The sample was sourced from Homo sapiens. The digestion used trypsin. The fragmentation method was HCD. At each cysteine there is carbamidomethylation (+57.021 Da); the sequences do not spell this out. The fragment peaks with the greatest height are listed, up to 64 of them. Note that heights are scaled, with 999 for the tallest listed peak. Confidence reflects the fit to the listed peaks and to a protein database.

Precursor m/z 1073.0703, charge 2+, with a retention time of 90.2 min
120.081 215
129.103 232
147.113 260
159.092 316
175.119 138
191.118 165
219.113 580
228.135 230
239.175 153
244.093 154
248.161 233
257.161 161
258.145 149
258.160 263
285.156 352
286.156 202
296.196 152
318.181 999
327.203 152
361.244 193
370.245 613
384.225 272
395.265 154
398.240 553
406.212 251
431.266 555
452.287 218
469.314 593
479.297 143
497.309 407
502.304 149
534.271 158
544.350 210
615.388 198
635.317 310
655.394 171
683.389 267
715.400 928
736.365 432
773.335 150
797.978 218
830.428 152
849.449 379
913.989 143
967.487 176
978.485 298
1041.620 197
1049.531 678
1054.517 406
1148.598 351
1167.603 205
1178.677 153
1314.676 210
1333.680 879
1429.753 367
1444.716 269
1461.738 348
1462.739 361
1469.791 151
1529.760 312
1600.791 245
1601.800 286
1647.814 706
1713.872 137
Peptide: GLGGLVWQ(deam)GQVAELTTQMKK
Confidence: doubtful
Competing matches: GLGGLVWQGQ(deam)VAELTTQMKK, doubtful; GLGGLVWQGQVAELTTQ(deam)MKK, doubtful
Source protein: Putative ribosome-binding factor A, mitochondrial (RBFA, Q8N0V3); Location: 258-277; Species: Homo sapiens; Precursor neutral mass: 2144.126 Da
Peak identities, assuming the first:
120.081 215 none
129.103 232 y(1)-H2O
147.113 260 y(1)
159.092 316 imm W
175.119 138 none
191.118 165 none
219.113 580 none
228.135 230 b(3)
239.175 153 none
244.093 154 none
248.161 233 none
257.161 161 a(4)
258.145 149 none
258.160 263 none
285.156 352 b(4)
286.156 202 none
296.196 152 none
318.181 999 none
327.203 152 none
361.244 193 none
370.245 613 a(5)
384.225 272 none
395.265 154 none
398.240 553 b(5)
406.212 251 none
431.266 555 none
452.287 218 none
469.314 593 a(6)
479.297 143 b(6)-H2O
497.309 407 b(6)
502.304 149 none
534.271 158 none
544.350 210 none
615.388 198 none
635.317 310 none
655.394 171 a(7)
683.389 267 b(7)
715.400 928 none
736.365 432 none
773.335 150 none
797.978 218 none
830.428 152 none
849.449 379 none
913.989 143 none
967.487 176 none
978.485 298 none
1041.620 197 none
1049.531 678 none
1054.517 406 none
1148.598 351 none
1167.603 205 none
1178.677 153 none
1314.676 210 none
1333.680 879 none
1429.753 367 none
1444.716 269 none
1461.738 348 none
1462.739 361 none
1469.791 151 none
1529.760 312 none
1600.791 245 none
1601.800 286 none
1647.814 706 none
1713.872 137 none
Likely also present: AFVILASQFLSHDPEQLTK, charge 2, m/z 1072.57; its peaks: b(2) (219.11); y(2) (248.16); b(3) (318.18); y(3) (361.24); b(4) (431.27); b(5) (544.35); b(6) (615.39); y(6) (715.40); y(7) (830.43); y(8) (967.49); y(9) (1054.52); y(10) (1167.60); y(11) (1314.68); b(13) (1429.75); y(13) (1529.76); y(14) (1600.79); y(15) (1713.87)